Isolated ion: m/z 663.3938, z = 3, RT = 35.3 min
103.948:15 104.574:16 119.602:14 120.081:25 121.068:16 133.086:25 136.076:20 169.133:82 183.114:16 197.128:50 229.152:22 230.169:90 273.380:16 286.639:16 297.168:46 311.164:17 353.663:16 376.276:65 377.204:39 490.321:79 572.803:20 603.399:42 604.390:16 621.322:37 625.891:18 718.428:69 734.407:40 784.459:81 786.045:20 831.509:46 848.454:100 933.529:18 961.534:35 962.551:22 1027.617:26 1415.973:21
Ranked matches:
- [TMT6plex]-M[Oxidation]PFINIPVLDINK[TMT6plex] (0.99)
Monoisotopic mass: 1987.1582 Da | Precursor error: +0.7 ppm | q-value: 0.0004 | Source protein: Reversion-inducing cysteine-rich protein with Kazal motifs (RECK, A0A1D5PUP4) | Position in protein: 386-398 | Protein's organism: Gallus gallus
Marked peaks: 120.081 F immonium | 169.133 int. PV-CO | 197.128 int. PV | 230.169 tag ion | 376.276 y1 | 377.204 b1 | 490.321 y2 | 603.399 y3 | 621.322 b3 | 718.428 y4 | 734.407 b4 | 831.509 y5 | 848.454 b5 | 961.534 b6 | 1027.617 y7

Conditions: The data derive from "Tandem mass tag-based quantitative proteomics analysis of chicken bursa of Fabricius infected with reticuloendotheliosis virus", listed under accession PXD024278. Species sampled: Gallus gallus. Conditions of this sample: strain: specific-pathogen-free chicken; material: bursa of Fabricius; fraction: 5. Digestion was done with trypsin. Instrument and fragmentation method: Q Exactive Plus, HCD.